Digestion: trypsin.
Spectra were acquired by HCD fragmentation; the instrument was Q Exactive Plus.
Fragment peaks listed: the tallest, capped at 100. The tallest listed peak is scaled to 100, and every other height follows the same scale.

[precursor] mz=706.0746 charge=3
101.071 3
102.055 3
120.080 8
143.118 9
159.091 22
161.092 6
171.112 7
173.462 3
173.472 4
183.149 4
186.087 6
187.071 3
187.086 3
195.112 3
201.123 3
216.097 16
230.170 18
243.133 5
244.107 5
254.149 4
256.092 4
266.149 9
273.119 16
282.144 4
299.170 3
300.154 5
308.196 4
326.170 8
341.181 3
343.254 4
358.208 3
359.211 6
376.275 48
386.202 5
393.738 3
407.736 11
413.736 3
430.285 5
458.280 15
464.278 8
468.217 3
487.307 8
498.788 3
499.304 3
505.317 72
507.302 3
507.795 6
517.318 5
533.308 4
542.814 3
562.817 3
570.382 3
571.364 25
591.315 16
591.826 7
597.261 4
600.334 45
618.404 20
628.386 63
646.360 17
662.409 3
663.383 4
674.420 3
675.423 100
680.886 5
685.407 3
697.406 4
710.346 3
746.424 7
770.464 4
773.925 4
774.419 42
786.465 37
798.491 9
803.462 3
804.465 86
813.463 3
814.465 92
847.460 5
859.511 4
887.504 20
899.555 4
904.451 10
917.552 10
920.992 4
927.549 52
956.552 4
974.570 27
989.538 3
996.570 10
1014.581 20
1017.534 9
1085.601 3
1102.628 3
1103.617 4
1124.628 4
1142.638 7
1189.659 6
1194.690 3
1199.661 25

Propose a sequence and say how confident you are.
(tmt)-EVLGWLSQGIEGLEK(tmt) [99%]

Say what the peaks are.
m/z 675.423: y4
m/z 814.465: b5
m/z 804.465: y5
m/z 505.317: y2
m/z 628.386: b4
m/z 927.549: b6
m/z 376.275: y1
m/z 786.465: a5
m/z 974.570: y7
m/z 571.364: b3
m/z 1199.661: b9
m/z 159.091: imm. W
m/z 618.404: y3
m/z 1014.581: b7
m/z 230.170: whole tag
m/z 216.097: internal-SQ
m/z 273.119: internal-SQG
m/z 458.280: b2
m/z 917.552: y6
m/z 996.570: b7-H2O
m/z 143.118: internal-LG-CO
m/z 487.307: y2-H2O
m/z 1142.638: b8
m/z 171.112: internal-LG
m/z 1189.659: y9
m/z 359.211: b1
m/z 186.087: internal-QG
m/z 430.285: a2
m/z 386.202: internal-LSQG
m/z 300.154: internal-GIE
m/z 244.107: internal-GW
m/z 243.133: internal-IE
m/z 956.552: y7-H2O
m/z 1124.628: b8-H2O
m/z 282.144: internal-GIE-H2O
m/z 899.555: a6
m/z 1085.601: y8-NH3
m/z 542.814: y8-H2O 2+
m/z 102.055: imm. E
m/z 201.123: internal-LS
m/z 1102.628: y8
m/z 299.170: internal-QGI
m/z 187.071: internal-EG
m/z 101.071: imm. Q